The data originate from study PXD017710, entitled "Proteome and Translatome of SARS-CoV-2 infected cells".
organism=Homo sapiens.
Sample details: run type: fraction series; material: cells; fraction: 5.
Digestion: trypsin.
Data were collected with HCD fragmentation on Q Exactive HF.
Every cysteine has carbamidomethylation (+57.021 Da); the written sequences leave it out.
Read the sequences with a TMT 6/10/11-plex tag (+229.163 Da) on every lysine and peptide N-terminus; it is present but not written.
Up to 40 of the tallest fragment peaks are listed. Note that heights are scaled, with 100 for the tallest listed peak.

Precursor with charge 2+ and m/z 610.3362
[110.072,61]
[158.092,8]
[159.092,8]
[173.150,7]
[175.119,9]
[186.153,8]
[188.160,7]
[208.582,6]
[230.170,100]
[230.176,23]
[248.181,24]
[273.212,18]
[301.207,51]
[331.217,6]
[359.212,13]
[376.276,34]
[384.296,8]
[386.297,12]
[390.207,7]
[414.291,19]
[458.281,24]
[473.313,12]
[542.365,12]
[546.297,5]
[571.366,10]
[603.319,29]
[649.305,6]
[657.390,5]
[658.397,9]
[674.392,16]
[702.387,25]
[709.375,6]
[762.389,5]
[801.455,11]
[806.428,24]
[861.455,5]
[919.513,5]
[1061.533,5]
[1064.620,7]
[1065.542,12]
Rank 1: EVISWGSGR [firm, 99%]
Modified residues: only the fixed ones
Elemental formula: C51[13C]4H87N14[15N]O16
Calculated mass: 1218.6560 Da
Share of listed intensity explained: 31%
Cleavages seen: 5 of 8
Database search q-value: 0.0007
Species: Homo sapiens
Observed mass: 1218.658 Da
Stretches of unproven order: W5-G8
Fragment assignments:
m/z 175.119: y1+
m/z 649.305: y6+
m/z 762.389: y7+
m/z 861.455: y8+
m/z 359.212: b1+
m/z 458.281: b2+
m/z 571.366: b3+
m/z 658.397: b4+
m/z 158.092: y1-NH3+
m/z 331.217: a1+
m/z 159.092: imm W
m/z 230.170: cleaved tag